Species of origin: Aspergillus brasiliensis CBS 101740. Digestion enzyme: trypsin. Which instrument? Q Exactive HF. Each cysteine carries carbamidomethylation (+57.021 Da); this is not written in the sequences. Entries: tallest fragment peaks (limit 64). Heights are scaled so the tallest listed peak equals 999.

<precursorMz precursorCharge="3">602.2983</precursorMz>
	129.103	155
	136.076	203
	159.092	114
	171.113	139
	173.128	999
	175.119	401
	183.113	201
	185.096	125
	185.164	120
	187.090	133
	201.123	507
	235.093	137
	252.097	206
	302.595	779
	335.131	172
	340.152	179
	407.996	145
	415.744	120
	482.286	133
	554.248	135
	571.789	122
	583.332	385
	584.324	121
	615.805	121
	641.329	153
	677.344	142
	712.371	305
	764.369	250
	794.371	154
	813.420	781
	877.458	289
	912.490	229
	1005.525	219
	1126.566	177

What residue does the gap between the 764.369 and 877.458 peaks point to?
The spacing comes out at 113.089. That corresponds to leucine or isoleucine (L/I), residue mass 113.084.

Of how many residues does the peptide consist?
15 residues in total.

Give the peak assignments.
175.119  y1
677.344  y5
764.369  y6
877.458  y7
1005.525  y8
571.789  y9(2+)
201.123  b2
794.371  y13-17(2+)
183.113  b2-18
173.128  a2

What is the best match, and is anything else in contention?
{"SIMMLSHQLSTQCIR": 0.99}

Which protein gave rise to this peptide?
Nephrocystin 3-like N-terminal domain-containing protein (ASPBRDRAFT_162737, A0A1L9U5M6), residues 1101 to 1115.

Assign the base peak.
Identity of m/z 173.128: a2 - the first 2 residues (SI), charge 1+, minus CO.